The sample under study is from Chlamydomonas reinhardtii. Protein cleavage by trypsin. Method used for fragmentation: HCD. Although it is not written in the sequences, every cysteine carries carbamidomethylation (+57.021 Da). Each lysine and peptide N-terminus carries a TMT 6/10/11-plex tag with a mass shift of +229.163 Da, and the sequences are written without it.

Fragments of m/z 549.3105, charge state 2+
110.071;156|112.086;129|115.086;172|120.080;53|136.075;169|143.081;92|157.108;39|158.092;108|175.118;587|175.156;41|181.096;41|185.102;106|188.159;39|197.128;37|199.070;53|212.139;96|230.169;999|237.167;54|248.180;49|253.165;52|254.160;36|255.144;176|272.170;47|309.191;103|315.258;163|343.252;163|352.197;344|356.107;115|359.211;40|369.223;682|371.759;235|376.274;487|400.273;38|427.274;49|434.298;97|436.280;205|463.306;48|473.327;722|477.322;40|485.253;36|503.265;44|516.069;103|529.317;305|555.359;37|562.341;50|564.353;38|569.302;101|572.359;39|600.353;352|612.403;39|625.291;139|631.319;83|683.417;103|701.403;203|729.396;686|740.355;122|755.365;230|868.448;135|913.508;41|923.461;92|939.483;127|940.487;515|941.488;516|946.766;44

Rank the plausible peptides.
IGEAEPPR (99%)

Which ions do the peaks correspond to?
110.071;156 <?>|112.086;129 <imm R-NH3>|115.086;172 <?>|120.080;53 <?>|136.075;169 <?>|143.081;92 <?>|157.108;39 <y1-H2O>|158.092;108 <y1-NH3>|175.118;587 <y1>|175.156;41 <?>|181.096;41 <?>|185.102;106 <?>|188.159;39 <?>|197.128;37 <?>|199.070;53 <?>|212.139;96 <?>|230.169;999 <whole tag>|237.167;54 <?>|248.180;49 <?>|253.165;52 <?>|254.160;36 <y2-H2O>|255.144;176 <y2-NH3>|272.170;47 <y2>|309.191;103 <?>|315.258;163 <a1>|343.252;163 <b1>|352.197;344 <y3-NH3>|356.107;115 <?>|359.211;40 <?>|369.223;682 <y3>|371.759;235 <?>|376.274;487 <?>|400.273;38 <b2>|427.274;49 <?>|434.298;97 <?>|436.280;205 <?>|463.306;48 <?>|473.327;722 <?>|477.322;40 <?>|485.253;36 <?>|503.265;44 <?>|516.069;103 <?>|529.317;305 <b3>|555.359;37 <?>|562.341;50 <?>|564.353;38 <?>|569.302;101 <y5>|572.359;39 <a4>|600.353;352 <b4>|612.403;39 <?>|625.291;139 <?>|631.319;83 <?>|683.417;103 <?>|701.403;203 <a5>|729.396;686 <b5>|740.355;122 <?>|755.365;230 <y7>|868.448;135 <?>|913.508;41 <?>|923.461;92 <?>|939.483;127 <?>|940.487;515 <?>|941.488;516 <?>|946.766;44 <?>